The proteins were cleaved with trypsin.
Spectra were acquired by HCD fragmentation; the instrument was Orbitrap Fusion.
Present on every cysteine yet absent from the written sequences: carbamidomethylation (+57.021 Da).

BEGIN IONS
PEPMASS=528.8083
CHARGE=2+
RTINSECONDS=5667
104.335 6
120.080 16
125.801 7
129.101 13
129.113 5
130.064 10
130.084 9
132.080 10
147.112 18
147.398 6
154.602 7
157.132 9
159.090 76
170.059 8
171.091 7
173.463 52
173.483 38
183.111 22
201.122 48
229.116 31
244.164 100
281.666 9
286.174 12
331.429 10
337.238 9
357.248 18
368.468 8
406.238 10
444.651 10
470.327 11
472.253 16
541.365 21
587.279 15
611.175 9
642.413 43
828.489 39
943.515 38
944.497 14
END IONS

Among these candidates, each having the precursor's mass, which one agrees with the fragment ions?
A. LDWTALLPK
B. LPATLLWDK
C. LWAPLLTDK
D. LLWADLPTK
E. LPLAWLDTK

Choose A, LDWTALLPK. Number of matched b and y ions: 10 for A, 2 for B, 2 for C, 2 for D and 2 for E.

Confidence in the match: almost certain
Matched peaks: y1-H2O = 129.101, y1-NH3 = 130.084, y1 = 147.112, immonium W = 159.090, a2 = 201.122, b2 = 229.116, y2 = 244.164, internal TAL = 286.174, y3 = 357.248, y7-NH3++ = 406.238, y4 = 470.327, internal WTAL = 472.253, y5 = 541.365, b5 = 587.279, y6 = 642.413, y7 = 828.489, y8 = 943.515